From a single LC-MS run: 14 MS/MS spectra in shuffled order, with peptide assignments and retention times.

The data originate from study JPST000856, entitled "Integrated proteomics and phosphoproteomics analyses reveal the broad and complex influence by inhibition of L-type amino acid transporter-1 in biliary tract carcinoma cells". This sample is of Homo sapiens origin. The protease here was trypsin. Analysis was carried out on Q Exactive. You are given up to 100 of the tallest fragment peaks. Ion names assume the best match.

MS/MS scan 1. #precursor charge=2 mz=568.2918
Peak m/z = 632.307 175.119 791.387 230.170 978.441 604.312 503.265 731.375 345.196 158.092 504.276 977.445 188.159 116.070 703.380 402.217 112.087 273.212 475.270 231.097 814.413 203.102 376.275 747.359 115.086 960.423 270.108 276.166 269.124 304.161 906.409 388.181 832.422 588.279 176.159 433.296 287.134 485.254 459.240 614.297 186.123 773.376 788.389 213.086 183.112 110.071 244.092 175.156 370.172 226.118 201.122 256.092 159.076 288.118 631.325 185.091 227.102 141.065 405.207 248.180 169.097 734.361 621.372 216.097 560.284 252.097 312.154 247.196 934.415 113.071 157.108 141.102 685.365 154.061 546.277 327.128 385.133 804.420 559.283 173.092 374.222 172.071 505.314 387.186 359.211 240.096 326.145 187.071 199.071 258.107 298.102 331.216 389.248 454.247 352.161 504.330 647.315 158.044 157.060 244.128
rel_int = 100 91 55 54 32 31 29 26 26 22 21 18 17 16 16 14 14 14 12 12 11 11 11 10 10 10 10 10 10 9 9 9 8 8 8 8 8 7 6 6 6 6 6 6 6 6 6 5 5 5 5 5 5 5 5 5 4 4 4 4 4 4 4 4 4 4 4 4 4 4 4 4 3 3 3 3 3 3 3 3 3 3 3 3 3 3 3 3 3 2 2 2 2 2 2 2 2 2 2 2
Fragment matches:
112.087  immonium R-NH3
141.065  int. GT-H2O
157.108  y1-H2O
158.092  y1-NH3
159.076  int. GT
175.119  y1
183.112  int. VT-H2O
201.122  int. VT
203.102  int. TE-CO
213.086  int. TE-H2O
230.170  whole tag
231.097  int. TE
244.128  y4-NH3++
270.108  int. GTE-H2O
287.134  y2-NH3
288.118  int. GTE
304.161  y2
345.196  b1
374.222  a2
387.186  int. GTEV
388.181  y3-NH3
402.217  b2
405.207  y3
475.270  a3
485.254  b3-H2O
503.265  b3
504.276  y4
559.283  precursor-H2O++
604.312  a4
614.297  b4-H2O
632.307  b4
703.380  a5
731.375  b5
734.361  y6
773.376  y7-H2O
791.387  y7
814.413  b6-H2O
832.422  b6
Leading candidate: (+229.16)-DGTEVTER
P(correct): 0.99
RT (min): 38.3

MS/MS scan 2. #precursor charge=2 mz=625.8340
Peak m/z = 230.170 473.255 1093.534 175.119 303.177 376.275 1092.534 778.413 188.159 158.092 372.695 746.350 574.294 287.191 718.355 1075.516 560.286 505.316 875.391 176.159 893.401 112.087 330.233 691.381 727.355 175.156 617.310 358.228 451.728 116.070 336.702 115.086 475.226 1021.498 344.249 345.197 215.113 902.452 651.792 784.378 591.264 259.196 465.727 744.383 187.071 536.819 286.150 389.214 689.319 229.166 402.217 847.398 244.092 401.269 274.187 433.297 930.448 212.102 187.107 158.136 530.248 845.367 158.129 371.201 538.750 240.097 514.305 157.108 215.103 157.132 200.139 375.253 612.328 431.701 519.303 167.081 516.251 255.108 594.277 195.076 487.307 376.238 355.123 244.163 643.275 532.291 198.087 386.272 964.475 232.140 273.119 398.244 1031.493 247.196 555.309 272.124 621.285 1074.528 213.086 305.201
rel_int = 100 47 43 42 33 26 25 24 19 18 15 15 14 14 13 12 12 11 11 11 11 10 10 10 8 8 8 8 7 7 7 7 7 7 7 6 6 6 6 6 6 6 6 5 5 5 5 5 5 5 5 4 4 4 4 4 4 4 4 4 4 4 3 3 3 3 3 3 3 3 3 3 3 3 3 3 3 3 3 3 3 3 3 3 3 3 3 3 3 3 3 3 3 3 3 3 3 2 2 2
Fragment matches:
230.170  whole tag
259.196  a1
287.191  b1
330.233  a2
358.228  b2
376.275  y1
473.255  b3
487.307  y2-H2O
505.316  y2
532.291  a4
560.286  b4
617.310  b5
691.381  y4
718.355  a6
746.350  b6
778.413  y5
847.398  a7
875.391  b7
964.475  y7
Leading candidate: (+229.16)-GADSGEEK(+229.16)
P(correct): 0.99
RT (min): 39.2

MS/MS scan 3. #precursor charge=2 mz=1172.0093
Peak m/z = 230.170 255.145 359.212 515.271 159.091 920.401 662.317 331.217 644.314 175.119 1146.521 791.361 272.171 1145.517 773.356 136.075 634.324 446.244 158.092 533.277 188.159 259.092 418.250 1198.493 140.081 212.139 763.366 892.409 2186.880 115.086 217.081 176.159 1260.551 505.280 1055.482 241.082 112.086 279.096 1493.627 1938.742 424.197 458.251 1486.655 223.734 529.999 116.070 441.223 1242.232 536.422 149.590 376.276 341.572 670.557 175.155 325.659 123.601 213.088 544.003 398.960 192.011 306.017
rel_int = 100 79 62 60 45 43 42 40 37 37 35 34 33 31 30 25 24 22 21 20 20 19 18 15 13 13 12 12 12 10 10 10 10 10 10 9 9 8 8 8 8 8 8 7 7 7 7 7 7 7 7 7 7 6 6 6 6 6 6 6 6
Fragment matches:
112.086  immonium R-NH3
136.075  immonium Y
158.092  y1-NH3
159.091  immonium W
175.119  y1
217.081  int. SE
230.170  whole tag
241.082  int. EE-H2O
255.145  y2-NH3
259.092  int. EE
272.171  y2
279.096  int. YD
331.217  a1
359.212  b1
418.250  a2
441.223  y3-NH3
446.244  b2
458.251  y3
505.280  a3
515.271  y4
533.277  b3
634.324  a4
644.314  y5
662.317  b4
763.366  a5
773.356  y6
791.361  b5
892.409  a6
920.401  b6
1145.517  y10
1146.521  y10 iso1
1198.493  b8
1260.551  y11
Leading candidate: (+229.16)-ESSEEEYDSGVEEEGWPR
P(correct): 0.99
RT (min): 87.4

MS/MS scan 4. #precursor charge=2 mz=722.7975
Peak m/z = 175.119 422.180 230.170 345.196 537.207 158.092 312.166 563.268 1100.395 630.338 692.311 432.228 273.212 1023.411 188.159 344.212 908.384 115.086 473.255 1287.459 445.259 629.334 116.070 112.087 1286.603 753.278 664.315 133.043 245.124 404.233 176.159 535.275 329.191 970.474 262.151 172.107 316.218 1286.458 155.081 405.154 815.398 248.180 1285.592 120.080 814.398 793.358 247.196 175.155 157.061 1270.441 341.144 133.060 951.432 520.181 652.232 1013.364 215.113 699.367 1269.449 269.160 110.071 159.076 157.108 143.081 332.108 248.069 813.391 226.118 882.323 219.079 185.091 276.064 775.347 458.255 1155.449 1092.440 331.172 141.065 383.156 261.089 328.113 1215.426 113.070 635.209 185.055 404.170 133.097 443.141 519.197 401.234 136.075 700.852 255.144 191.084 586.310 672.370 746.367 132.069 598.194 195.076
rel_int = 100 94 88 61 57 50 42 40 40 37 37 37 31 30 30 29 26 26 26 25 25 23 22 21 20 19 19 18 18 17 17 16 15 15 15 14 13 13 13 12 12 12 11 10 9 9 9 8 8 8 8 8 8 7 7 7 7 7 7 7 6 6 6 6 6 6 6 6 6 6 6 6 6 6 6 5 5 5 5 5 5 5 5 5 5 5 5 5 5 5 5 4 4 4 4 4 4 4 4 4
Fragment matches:
112.087  immonium R-NH3
133.043  immonium C(cam)
157.108  y1-H2O
158.092  y1-NH3
175.119  y1
191.084  int. SM-CO
219.079  int. SM
230.170  whole tag
245.124  y2-NH3
248.069  int. C(+57.02)S
261.089  int. ME
262.151  y2
276.064  int. DC(+57.02)
332.108  int. TDD
345.196  b1
404.170  y3-H2O
404.233  a2
405.154  y3-NH3
422.180  y3
432.228  b2
519.197  y4-H2O
520.181  y4-NH3
535.275  a3
537.207  y4
563.268  b3
635.209  y5-NH3
652.232  y5
664.315  a4
692.311  b4
753.278  y6
775.347  b5-H2O
793.358  b5
882.323  y7
908.384  b6
1013.364  y8
1023.411  b7
1100.395  y9
Leading candidate: (+229.16)-DSMETDDC(+57.02)SR
P(correct): 0.99
RT (min): 40.9

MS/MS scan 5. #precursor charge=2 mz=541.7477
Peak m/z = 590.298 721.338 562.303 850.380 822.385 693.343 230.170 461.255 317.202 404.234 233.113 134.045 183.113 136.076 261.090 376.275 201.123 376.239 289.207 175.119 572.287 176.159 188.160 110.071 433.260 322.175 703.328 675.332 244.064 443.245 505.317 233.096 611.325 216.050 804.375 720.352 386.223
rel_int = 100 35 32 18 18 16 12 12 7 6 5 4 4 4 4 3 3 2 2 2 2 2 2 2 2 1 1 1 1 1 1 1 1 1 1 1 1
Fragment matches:
134.045  y1
230.170  whole tag
233.096  int. EM-CO
233.113  y2
261.090  int. EM
289.207  a1
317.202  b1
376.239  a2
386.223  b2-H2O
404.234  b2
433.260  a3
443.245  b3-H2O
461.255  b3
562.303  a4
572.287  b4-H2O
590.298  b4
693.343  a5
703.328  b5-H2O
721.338  b5
822.385  a6
850.380  b6
Leading candidate: (+229.16)-SSGEMEVD
P(correct): 0.99
RT (min): 55.8

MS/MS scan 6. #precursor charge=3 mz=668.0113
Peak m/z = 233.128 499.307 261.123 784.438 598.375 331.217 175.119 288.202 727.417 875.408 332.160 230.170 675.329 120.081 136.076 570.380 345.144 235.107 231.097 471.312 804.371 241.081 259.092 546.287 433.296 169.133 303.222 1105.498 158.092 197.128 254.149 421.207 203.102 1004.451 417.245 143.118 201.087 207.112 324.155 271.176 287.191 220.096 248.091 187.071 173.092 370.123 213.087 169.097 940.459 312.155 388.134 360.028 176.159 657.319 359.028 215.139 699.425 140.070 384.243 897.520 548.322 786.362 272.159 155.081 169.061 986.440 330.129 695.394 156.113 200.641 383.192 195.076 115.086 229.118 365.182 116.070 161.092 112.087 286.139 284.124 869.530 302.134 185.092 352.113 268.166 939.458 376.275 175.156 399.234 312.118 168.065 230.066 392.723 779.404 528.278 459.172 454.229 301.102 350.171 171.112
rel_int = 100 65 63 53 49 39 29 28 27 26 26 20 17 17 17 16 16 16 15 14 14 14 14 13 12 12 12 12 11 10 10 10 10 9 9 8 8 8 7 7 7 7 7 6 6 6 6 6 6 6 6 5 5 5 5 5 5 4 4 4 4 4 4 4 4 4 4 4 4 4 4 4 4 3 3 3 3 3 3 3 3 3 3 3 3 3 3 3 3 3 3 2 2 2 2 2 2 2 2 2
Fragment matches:
112.087  immonium R-NH3
143.118  int. AV-CO
158.092  y1-NH3
169.061  int. EG-H2O
169.097  int. PA
171.112  int. AV
173.092  int. EA-CO
175.119  y1
187.071  int. EG
197.128  int. LT-H2O
201.087  int. EA
203.102  int. TE-CO
213.087  int. TE-H2O
215.139  int. LT
229.118  int. VE
230.170  whole tag
231.097  int. TE
241.081  int. EE-H2O
254.149  int. GLT-H2O
259.092  int. EE
268.166  int. PAV
271.176  y2-NH3
272.159  int. GLT
284.124  int. TEA-H2O
286.139  int. VEG
288.202  y2
302.134  int. TEA
303.222  a1
312.118  int. EAE-H2O
330.129  int. EAE
331.217  b1
370.123  int. EEE-H2O
388.134  int. EEE
399.234  y3-H2O
417.245  y3
454.229  int. PAVEG
459.172  int. EAEE
471.312  a3
499.307  b3
528.278  y4-H2O
546.287  y4
570.380  a4
598.375  b4
657.319  y5-H2O
675.329  y5
699.425  a5
727.417  b5
784.438  b6
786.362  y6-H2O
804.371  y6
869.530  a7
875.408  y7
897.520  b7
986.440  y8-H2O
1004.451  y8
1105.498  y9
Leading candidate: (+229.16)-TPAVEGLTEAEEEELR
P(correct): 0.99
RT (min): 102.6

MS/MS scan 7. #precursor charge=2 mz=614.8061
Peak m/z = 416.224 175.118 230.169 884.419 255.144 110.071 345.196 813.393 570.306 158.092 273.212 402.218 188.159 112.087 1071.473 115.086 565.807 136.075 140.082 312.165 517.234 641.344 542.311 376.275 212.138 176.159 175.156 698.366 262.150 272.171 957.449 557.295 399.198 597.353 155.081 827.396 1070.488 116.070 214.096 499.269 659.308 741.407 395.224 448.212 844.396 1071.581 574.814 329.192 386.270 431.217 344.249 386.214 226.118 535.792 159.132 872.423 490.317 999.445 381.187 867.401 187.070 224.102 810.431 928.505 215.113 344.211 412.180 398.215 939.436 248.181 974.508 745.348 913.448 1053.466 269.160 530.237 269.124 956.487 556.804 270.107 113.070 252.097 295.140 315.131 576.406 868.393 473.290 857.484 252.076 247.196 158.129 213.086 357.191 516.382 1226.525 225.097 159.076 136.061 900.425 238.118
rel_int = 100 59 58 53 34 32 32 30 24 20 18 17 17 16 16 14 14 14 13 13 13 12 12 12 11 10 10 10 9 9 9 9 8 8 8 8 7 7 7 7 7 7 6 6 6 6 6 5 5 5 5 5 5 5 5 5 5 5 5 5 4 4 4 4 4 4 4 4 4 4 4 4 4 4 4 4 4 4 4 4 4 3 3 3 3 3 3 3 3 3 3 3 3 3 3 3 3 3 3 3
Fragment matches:
112.087  immonium R-NH3
155.081  int. GP
158.092  y1-NH3
175.118  y1
226.118  int. GPA
230.169  whole tag
255.144  y2-NH3
272.171  y2
312.165  y3-NH3
315.131  int. AAGD
329.192  y3
345.196  b1
398.215  y4-H2O
399.198  y4-NH3
402.218  b2
412.180  int. PAAGD
416.224  y4
499.269  b3
542.311  a4
570.306  b4
641.344  b5
659.308  y7
698.366  b6
813.393  b7
827.396  y9
867.401  y10-NH3
872.423  a8
884.419  y10
900.425  b8
939.436  b9-H2O
957.449  b9
Leading candidate: (+229.16)-DGPAAGDSGPR
P(correct): 0.90
RT (min): 36.5

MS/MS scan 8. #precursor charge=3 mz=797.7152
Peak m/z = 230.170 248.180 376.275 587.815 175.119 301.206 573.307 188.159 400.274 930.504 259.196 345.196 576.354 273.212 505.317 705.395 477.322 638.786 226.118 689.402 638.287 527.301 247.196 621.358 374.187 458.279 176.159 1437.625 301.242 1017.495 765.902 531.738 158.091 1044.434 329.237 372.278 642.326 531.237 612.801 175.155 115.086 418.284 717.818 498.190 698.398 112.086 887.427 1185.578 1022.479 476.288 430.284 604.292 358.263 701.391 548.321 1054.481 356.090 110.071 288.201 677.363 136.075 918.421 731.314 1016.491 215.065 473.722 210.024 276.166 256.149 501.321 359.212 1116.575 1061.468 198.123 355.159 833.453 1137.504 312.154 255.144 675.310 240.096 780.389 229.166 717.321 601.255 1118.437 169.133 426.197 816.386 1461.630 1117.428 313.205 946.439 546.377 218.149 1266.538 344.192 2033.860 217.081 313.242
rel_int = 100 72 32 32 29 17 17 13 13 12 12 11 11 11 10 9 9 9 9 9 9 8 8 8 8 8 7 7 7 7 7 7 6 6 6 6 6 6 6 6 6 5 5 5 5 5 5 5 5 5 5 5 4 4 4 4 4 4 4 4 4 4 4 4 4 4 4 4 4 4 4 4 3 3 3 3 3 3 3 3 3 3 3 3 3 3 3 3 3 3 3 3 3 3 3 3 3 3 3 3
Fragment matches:
112.086  immonium R-NH3
230.170  whole tag
344.192  y4-H2O++
345.196  b1
358.263  y1-H2O
376.275  y1
473.722  b6++
505.317  y2
531.237  b7++
531.738  b7++ iso1
576.354  y3
638.287  b9++
638.786  b9++ iso1
675.310  b4
705.395  y4
731.314  b11++
833.453  y5
930.504  y6
946.439  b6
1044.434  b7-NH3
1061.468  b7
1116.575  y8
1461.630  b11
Leading candidate: (+229.16)-DNSERDDVDGEPQEAEK(+229.16)
P(correct): 0.99
RT (min): 55.5

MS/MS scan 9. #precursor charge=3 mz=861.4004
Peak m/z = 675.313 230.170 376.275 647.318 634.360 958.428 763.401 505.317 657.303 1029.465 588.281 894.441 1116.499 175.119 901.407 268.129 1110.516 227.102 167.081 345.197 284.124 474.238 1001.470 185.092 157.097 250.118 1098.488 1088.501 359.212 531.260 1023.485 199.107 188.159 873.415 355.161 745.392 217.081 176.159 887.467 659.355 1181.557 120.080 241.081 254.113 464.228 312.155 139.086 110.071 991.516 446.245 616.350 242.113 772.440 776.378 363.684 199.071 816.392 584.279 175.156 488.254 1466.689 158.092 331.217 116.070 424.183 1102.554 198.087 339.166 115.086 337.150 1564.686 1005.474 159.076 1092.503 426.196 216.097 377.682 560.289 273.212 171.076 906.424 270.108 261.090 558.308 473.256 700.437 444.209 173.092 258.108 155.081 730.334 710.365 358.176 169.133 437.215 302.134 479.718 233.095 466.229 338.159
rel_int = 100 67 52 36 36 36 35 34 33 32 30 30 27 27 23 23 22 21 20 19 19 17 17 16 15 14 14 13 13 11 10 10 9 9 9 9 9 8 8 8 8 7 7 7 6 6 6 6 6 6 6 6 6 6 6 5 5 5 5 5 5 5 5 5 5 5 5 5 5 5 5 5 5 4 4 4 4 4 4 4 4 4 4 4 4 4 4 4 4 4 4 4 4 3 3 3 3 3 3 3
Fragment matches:
155.081  int. TA-H2O
157.097  int. SP-CO
159.076  int. AS
167.081  int. SP-H2O
173.092  int. TA
185.092  int. SP
198.087  int. GAS-H2O
199.071  int. SE-H2O
199.107  int. PE-CO
216.097  int. GAS
217.081  int. SE
227.102  int. PE
230.170  whole tag
233.095  int. EM-CO
242.113  int. GSP
258.108  int. EGA
261.090  int. EM
284.124  int. PEG
345.197  b1
355.161  int. PEGA
376.275  y1
444.209  int. PSTAS
446.245  a2
474.238  b2
505.317  y2
531.260  b3
560.289  a4
588.281  b4
616.350  y3-H2O
634.360  y3
647.318  a5
657.303  b5-H2O
675.313  b5
745.392  y4-H2O
763.401  y4
873.415  a7
894.441  y5
901.407  b7
958.428  b8
1001.470  a9
1005.474  y6-H2O
1023.485  y6
1029.465  b9
1088.501  a10
1092.503  y7-H2O
1098.488  b10-H2O
1110.516  y7
1116.499  b10
1181.557  y8
1466.689  y11
Leading candidate: (+229.16)-DEGGSPEGASPSTASEMEEEK(+229.16)
P(correct): 0.99
RT (min): 74.6

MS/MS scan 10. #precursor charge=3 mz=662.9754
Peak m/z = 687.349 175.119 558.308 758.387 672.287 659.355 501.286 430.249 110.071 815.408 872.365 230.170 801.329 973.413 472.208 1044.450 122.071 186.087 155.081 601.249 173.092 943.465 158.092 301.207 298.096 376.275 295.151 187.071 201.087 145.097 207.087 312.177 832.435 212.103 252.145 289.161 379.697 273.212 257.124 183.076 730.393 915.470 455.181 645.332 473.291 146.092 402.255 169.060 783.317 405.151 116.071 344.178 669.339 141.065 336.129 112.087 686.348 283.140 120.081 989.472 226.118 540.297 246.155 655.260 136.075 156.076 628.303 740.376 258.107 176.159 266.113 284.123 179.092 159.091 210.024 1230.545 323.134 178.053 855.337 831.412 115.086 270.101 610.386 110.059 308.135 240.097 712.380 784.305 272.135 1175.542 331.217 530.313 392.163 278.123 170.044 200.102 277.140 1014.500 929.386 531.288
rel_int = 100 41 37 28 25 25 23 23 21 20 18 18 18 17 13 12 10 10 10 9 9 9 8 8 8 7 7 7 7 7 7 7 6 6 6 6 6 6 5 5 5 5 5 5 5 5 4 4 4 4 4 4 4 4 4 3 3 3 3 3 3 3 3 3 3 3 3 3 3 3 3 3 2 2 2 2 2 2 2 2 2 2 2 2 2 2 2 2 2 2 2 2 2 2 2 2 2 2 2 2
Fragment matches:
110.071  immonium H
112.087  immonium R-NH3
145.097  int. AT-CO
155.081  int. AT-H2O
158.092  y1-NH3
169.060  int. GE-H2O
173.092  int. AT
175.119  y1
183.076  int. EA-H2O
186.087  int. GQ
187.071  int. GE
200.102  int. QA
201.087  int. EA
230.170  whole tag
240.097  int. EAG-H2O
257.124  int. AGQ
258.107  int. EAG
270.101  int. C(+57.02)H-CO
273.212  a1
295.151  y2-NH3
298.096  int. C(+57.02)H
301.207  b1
312.177  y2
392.163  y6-H2O++
402.255  a2
430.249  b2
455.181  y3-NH3
472.208  y3
473.291  a3
501.286  b3
530.313  a4
540.297  b4-H2O
558.308  b4
601.249  y4
655.260  y5-NH3
659.355  a5
669.339  b5-H2O
672.287  y5
687.349  b5
730.393  a6
740.376  b6-H2O
758.387  b6
783.317  y6-H2O
784.305  y6-NH3
801.329  y6
815.408  b7
855.337  y7-NH3
872.365  y7
915.470  a8
943.465  b8
973.413  y8
1014.500  b9
1044.450  y9
Leading candidate: (+229.16)-AEAGEAGQATAEAEC(+57.02)HR
P(correct): 0.99
RT (min): 54.3

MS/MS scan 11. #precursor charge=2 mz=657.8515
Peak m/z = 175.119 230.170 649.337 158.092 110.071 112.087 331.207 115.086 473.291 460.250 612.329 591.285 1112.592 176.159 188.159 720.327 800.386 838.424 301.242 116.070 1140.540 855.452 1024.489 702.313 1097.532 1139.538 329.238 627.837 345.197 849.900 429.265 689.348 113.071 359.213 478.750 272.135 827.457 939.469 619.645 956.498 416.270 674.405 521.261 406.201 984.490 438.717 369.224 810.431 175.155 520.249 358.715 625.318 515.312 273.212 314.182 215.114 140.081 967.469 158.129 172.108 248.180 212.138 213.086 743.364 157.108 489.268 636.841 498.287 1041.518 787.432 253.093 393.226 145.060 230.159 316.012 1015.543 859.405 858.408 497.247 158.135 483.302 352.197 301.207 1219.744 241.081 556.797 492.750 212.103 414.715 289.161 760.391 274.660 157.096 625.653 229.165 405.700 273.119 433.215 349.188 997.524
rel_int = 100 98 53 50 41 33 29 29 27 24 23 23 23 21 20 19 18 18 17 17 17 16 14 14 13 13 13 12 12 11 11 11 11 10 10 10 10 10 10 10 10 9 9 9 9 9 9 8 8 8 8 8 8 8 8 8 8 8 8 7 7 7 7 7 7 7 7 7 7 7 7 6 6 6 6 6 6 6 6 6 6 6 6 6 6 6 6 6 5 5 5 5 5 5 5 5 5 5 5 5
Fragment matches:
112.087  immonium R-NH3
157.108  y1-H2O
158.092  y1-NH3
175.119  y1
212.103  int. GGP
230.170  whole tag
314.182  y3-NH3
331.207  y3
359.213  b1
460.250  y4
478.750  y9++
492.750  b7++
498.287  b2-NH3
515.312  b2
521.261  b8++
612.329  b4-NH3
649.337  precursor-NH3++
743.364  y7
800.386  y8
827.457  a6
838.424  b6-NH3
855.452  b6
939.469  y9-NH3
956.498  y9
967.469  b7-NH3
984.490  b7
1024.489  b8-NH3
1041.518  b8
Leading candidate: (+229.16)-ERGGPEEGVR
P(correct): 0.99
RT (min): 34.5

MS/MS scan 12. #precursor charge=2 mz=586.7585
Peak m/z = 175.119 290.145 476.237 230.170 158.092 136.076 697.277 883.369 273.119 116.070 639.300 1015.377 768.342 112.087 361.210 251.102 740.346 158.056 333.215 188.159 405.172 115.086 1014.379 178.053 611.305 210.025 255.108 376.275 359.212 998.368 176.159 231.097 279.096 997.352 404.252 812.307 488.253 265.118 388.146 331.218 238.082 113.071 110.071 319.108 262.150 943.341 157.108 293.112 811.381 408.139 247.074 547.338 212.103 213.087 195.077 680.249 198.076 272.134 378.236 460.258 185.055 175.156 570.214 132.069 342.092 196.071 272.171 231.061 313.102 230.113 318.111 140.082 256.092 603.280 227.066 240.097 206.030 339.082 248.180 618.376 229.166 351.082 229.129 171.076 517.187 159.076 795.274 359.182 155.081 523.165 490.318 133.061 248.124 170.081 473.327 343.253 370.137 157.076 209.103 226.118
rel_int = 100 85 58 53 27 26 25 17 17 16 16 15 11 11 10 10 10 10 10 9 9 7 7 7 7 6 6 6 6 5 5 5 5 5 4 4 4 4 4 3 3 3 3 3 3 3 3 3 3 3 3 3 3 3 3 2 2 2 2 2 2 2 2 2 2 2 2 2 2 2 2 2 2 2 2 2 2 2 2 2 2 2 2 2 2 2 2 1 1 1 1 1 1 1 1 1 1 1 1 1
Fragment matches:
112.087  immonium R-NH3
136.076  immonium Y
157.108  y1-H2O
158.092  y1-NH3
175.119  y1
230.170  whole tag
231.061  int. DD
251.102  int. DY-CO
265.118  int. YE-CO
272.134  y2-H2O
273.119  y2-NH3
279.096  int. DY
290.145  y2
293.112  int. YE
333.215  a1
361.210  b1
388.146  y3-NH3
405.172  y3
408.139  int. DYE
476.237  b2
517.187  y4-NH3
523.165  int. DYED
611.305  a3
639.300  b3
680.249  y5-NH3
697.277  y5
740.346  a4
768.342  b4
795.274  y6-NH3
812.307  y6
883.369  b5
Leading candidate: (+229.16)-MDYEDDR
P(correct): 0.99
RT (min): 54.3

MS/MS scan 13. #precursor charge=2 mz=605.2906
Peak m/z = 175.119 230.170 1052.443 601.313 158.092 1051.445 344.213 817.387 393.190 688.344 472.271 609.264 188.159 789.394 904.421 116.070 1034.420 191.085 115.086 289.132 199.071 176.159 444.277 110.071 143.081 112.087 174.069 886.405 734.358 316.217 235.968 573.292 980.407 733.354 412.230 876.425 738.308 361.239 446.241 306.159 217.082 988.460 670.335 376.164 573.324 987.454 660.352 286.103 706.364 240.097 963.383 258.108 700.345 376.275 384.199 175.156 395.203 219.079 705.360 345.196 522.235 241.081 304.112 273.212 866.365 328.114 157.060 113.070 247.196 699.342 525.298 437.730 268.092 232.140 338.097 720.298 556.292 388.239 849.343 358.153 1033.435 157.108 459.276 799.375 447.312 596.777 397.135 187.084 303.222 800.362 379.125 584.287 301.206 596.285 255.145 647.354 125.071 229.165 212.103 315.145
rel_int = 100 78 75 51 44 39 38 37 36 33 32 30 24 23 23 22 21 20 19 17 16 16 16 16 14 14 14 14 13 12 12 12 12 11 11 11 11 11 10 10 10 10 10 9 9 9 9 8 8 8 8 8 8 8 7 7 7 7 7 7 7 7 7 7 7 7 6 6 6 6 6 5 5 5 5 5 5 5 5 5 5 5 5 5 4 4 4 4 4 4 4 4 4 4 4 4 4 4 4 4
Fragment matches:
112.087  immonium R-NH3
157.108  y1-H2O
158.092  y1-NH3
175.119  y1
191.085  int. SM-CO
199.071  int. ES-H2O
217.082  int. ES
219.079  int. SM
230.170  whole tag
240.097  int. QE-H2O
258.108  int. QE
286.103  int. SES-H2O
289.132  y2-NH3
304.112  int. SES
306.159  y2
316.217  a1
344.213  b1
376.164  y3-NH3
393.190  y3
444.277  a2
472.271  b2
522.235  y4
584.287  b3-NH3
596.285  precursor-H2O++
596.777  precursor-NH3++
601.313  b3
609.264  y5
660.352  a4
670.335  b4-H2O
688.344  b4
720.298  y6-H2O
738.308  y6
789.394  a5
799.375  b5-H2O
800.362  b5-NH3
817.387  b5
849.343  y7-NH3
866.365  y7
876.425  a6
886.405  b6-H2O
904.421  b6
Leading candidate: (+229.16)-NQESESMR
P(correct): 0.99
RT (min): 34.6

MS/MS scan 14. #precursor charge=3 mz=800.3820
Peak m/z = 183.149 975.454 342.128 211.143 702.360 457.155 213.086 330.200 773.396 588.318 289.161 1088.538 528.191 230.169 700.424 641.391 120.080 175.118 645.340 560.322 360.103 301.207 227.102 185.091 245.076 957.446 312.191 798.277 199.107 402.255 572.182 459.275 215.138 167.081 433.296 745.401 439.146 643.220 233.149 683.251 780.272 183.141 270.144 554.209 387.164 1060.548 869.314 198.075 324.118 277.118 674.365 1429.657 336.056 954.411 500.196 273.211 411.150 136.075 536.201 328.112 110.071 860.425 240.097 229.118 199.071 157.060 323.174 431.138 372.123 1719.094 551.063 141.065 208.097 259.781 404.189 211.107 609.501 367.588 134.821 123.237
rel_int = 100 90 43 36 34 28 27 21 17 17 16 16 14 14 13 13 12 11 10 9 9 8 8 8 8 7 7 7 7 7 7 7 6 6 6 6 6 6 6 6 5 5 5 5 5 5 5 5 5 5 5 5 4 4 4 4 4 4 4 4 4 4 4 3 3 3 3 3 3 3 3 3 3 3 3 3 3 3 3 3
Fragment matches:
215.138  y2-H2O
230.169  whole tag
233.149  y2
273.211  a1
301.207  b1
312.191  y3-H2O
324.118  int. PED-H2O
328.112  int. DPD
330.200  y3
342.128  int. PED
360.103  int. DED
402.255  b2
431.138  int. DEDA
457.155  int. EDPD
459.275  b3
528.191  int. PDEDA
554.209  int. PEDPD
560.322  a4
588.318  b4
645.340  b5
674.365  a6
683.251  int. PEDPDE
702.360  b6
745.401  a7
773.396  b7
860.425  b8
957.446  b9-H2O
975.454  b9
1060.548  a10
1088.538  b10
1429.657  b13
Leading candidate: (+229.16)-ATGEGGASDLPEDPDEDAIPIT
P(correct): 0.99
RT (min): 103.1